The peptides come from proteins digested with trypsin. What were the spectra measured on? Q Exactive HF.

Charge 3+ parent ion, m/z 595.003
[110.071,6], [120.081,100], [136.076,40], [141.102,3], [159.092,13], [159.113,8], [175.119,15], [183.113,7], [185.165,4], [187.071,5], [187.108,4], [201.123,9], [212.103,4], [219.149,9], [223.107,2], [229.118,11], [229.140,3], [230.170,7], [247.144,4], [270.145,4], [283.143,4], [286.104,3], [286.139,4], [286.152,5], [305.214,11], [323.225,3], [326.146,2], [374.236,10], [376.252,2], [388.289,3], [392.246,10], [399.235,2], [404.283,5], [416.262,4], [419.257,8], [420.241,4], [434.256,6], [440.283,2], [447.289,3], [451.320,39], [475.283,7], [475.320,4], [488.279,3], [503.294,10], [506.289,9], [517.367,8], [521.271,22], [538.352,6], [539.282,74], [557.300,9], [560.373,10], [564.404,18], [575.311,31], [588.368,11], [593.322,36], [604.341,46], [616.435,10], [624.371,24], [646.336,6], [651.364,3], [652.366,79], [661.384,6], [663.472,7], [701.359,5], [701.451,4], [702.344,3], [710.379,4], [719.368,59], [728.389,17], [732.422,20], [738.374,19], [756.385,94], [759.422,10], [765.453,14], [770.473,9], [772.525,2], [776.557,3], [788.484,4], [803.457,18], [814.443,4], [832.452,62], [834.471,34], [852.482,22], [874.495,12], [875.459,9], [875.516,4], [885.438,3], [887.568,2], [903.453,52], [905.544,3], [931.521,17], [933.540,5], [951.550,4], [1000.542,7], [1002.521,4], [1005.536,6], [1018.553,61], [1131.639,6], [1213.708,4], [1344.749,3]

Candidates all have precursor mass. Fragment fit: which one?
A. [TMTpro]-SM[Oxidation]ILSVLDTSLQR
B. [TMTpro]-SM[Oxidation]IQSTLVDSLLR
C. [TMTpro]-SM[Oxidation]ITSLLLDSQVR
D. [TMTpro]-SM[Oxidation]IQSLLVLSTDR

Best fit: A
Totals of matched b and y ions: 15 for A, 5 for B, 5 for C and 6 for D.

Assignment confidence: 99%
Ions assigned: 652.37: b3, 539.28: b2, 832.45: y7, 1018.55: y9, 719.37: y6, 604.34: y5, 834.47: b5-H2O, 624.37: a3, 521.27: b2-H2O, 852.48: b5, 931.52: y8, 175.12: y1, 765.45: b4, 229.12: internal-LD, 305.21: cleaved tag, 588.37: b3-CH4SO, 392.25: b1, 503.29: y4, 201.12: internal-LS, 159.11: internal-SV-CO, 475.28: b2-CH4SO, 1000.54: y9-H2O, 183.11: internal-LS-H2O, 1131.64: y10, 701.36: y6-H2O, 286.15: y2-NH3, 933.54: b6-H2O, 701.45: b4-CH4SO, 788.48: b5-CH4SO, 814.44: y7-H2O, 416.26: y3, 187.11: internal-SV, 951.55: b6, 702.34: y6-NH3, 399.24: y3-NH3